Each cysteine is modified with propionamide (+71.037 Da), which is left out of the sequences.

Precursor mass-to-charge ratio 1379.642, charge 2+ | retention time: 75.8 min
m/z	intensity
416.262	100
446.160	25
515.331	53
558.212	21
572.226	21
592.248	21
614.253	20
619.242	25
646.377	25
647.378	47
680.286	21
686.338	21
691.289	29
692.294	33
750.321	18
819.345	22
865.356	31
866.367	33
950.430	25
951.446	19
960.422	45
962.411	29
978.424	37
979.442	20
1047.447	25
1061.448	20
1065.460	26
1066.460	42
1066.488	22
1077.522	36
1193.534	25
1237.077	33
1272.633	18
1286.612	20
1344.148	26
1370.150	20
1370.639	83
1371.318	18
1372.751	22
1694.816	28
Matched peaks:
416.262: y3
515.331: y4
646.377: y5
647.378: y5 isotope
691.289: b5
692.294: b5 isotope
865.356: b7
866.367: b7 isotope
960.422: b8-18
978.424: b8
1047.447: b9-18
1065.460: b9
1066.460: b9 isotope
1077.522: y8
1286.612: y10-18
1370.150: prec-18^2+
1370.639: prec-17^2+
Matches:
* WTCTQSSISPQYNICEQMVQIR isolated at M+1 (outside chance)
* WTCTQSSISPQYN(deam)ICEQMVQIR (outside chance)
* WTCTQSSISPQ(deam)YNICEQMVQIR (outside chance)
Neutral mass: 2757.269 Da (M+1 peak)

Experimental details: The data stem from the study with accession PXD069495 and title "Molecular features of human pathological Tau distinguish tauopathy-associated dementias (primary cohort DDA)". Biological source: Homo sapiens. Proteolysis: trypsin. Instrument used: timsTOF Pro.